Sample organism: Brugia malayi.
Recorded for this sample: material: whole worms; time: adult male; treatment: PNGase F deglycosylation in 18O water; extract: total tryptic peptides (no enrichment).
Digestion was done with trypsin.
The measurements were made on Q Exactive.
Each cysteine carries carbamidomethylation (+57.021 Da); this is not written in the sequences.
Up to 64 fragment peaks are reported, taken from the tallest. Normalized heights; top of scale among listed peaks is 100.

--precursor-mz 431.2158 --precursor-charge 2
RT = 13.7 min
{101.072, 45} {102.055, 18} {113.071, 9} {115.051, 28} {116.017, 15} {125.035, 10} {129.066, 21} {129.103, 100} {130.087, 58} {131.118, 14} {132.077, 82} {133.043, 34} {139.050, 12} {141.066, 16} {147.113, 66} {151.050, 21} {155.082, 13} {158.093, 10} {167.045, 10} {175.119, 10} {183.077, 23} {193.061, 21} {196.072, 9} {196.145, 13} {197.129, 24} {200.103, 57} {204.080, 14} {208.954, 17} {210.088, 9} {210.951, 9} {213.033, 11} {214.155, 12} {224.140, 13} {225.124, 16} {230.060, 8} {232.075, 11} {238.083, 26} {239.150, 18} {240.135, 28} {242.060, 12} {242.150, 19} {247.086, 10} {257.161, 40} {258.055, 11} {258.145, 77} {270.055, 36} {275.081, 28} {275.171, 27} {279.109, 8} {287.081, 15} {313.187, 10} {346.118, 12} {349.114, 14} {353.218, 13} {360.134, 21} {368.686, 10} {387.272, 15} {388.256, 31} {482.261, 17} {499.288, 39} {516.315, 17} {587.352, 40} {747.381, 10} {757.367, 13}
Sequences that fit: {"NCAQLQK": "99%"}
Modified residues: only the fixed ones
Molecular formula: C34H60N12O12S
Error: -0.5 ppm
Intensity explained: 46%
Protein match: Major antigen (Bma-lfi-1.2, A0A4E9EQ38)
Measured neutral mass: 860.417 Da
Peak annotations:
{101.072, 45} [imm. Q] {102.055, 18} [n/a] {113.071, 9} [n/a] {115.051, 28} [n/a] {116.017, 15} [n/a] {125.035, 10} [n/a] {129.066, 21} [n/a] {129.103, 100} [y1-18] {130.087, 58} [y1-17] {131.118, 14} [n/a] {132.077, 82} [n/a] {133.043, 34} [imm. C(cam)] {139.050, 12} [n/a] {141.066, 16} [n/a] {147.113, 66} [y1] {151.050, 21} [n/a] {155.082, 13} [n/a] {158.093, 10} [n/a] {167.045, 10} [n/a] {175.119, 10} [n/a] {183.077, 23} [n/a] {193.061, 21} [n/a] {196.072, 9} [n/a] {196.145, 13} [n/a] {197.129, 24} [n/a] {200.103, 57} [n/a] {204.080, 14} [n/a] {208.954, 17} [n/a] {210.088, 9} [n/a] {210.951, 9} [n/a] {213.033, 11} [n/a] {214.155, 12} [n/a] {224.140, 13} [n/a] {225.124, 16} [n/a] {230.060, 8} [n/a] {232.075, 11} [n/a] {238.083, 26} [n/a] {239.150, 18} [n/a] {240.135, 28} [n/a] {242.060, 12} [n/a] {242.150, 19} [n/a] {247.086, 10} [a2] {257.161, 40} [y2-18] {258.055, 11} [b2-17] {258.145, 77} [y2-17] {270.055, 36} [n/a] {275.081, 28} [b2] {275.171, 27} [y2] {279.109, 8} [n/a] {287.081, 15} [n/a] {313.187, 10} [AQL internal] {346.118, 12} [b3] {349.114, 14} [n/a] {353.218, 13} [n/a] {360.134, 21} [CAQ internal] {368.686, 10} [n/a] {387.272, 15} [n/a] {388.256, 31} [y3] {482.261, 17} [n/a] {499.288, 39} [y4-17] {516.315, 17} [y4] {587.352, 40} [y5] {747.381, 10} [y6] {757.367, 13} [n/a]